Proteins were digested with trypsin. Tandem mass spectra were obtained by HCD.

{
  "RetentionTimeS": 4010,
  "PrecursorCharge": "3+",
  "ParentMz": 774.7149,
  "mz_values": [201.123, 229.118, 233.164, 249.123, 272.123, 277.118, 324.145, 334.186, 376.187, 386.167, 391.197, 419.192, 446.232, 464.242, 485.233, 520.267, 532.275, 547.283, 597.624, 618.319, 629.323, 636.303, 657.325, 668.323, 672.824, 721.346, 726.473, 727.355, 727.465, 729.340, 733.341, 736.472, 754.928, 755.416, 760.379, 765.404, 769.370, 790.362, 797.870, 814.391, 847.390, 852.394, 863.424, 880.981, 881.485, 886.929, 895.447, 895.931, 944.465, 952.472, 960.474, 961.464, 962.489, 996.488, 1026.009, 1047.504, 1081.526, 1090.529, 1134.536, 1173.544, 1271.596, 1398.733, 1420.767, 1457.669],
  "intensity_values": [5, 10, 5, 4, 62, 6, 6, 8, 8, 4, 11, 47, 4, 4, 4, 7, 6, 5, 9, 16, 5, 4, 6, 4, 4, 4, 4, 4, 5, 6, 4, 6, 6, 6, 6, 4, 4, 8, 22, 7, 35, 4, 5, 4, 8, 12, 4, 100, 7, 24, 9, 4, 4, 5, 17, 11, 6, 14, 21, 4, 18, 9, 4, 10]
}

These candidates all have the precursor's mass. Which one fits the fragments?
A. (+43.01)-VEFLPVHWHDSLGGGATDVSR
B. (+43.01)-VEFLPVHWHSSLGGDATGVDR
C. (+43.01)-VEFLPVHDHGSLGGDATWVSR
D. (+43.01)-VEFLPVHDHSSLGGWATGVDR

Final answer: B, (+43.01)-VEFLPVHWHSSLGGDATGVDR. Matching b and y ions: 15 for A, 22 for B, 12 for C and 15 for D.

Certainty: 0.99
Matched peaks: 895.931 y17^2, 272.123 b2, 419.192 b3, 847.390 y9, 952.472 y18^2, 797.870 y15^2, 1134.536 y12, 1271.596 y13, 1026.009 y19^2, 618.319 y6, 1090.529 y20^2, 886.929 y17-18^2, 1047.504 y11, 391.197 a3, 1457.669 y14, 960.474 y10, 334.186 int PVH, 790.362 y8, 520.267 int PVHW, 277.118 int EF, 1081.526 y20-18^2, 729.340 y14^2, 657.325 int PVHWH, 324.145 int HW, 532.275 b4, 547.283 y5, 201.123 int SL, 629.323 b5, 727.355 y20^3, 733.341 y7, 249.123 int EF-28, 672.824 b11-18^2, 446.232 y4, 636.303 y13^2